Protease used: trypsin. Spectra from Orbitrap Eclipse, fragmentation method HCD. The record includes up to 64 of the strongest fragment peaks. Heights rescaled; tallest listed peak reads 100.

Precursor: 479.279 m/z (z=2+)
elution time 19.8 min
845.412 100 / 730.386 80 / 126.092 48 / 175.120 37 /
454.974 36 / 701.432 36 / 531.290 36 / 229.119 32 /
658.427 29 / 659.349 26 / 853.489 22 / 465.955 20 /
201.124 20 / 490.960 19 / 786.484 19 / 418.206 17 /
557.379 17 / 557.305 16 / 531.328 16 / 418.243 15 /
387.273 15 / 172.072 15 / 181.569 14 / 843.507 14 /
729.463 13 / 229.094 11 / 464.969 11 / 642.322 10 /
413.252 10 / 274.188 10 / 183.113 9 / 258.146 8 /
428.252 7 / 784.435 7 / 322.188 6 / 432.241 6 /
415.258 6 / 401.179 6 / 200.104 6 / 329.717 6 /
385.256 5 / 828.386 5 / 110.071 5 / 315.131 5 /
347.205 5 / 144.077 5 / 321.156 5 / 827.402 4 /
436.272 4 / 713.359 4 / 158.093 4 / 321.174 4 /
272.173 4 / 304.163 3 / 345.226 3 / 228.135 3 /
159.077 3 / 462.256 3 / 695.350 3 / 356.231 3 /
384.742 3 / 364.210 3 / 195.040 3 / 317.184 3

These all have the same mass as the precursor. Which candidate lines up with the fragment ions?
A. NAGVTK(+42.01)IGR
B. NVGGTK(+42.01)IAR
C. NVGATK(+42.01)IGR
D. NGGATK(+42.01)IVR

Best fit: D
Ion types: b and y; matched: 3 for A, 2 for B, 3 for C and 12 for D.

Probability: 99%
Annotated peaks: Imm-K(ac)-NH3 (126.092), a2 (144.077), y1-NH3 (158.093), b2 (172.072), y1 (175.120), b3 (229.094), y2 (274.188), y5++ (329.717), y6-H2O++ (356.231), y7-H2O++ (384.742), y3 (387.273), b5 (401.179), y8-H2O++ (413.252), y4 (557.379), y5 (658.427), y6 (729.463), y7 (786.484), y8 (843.507)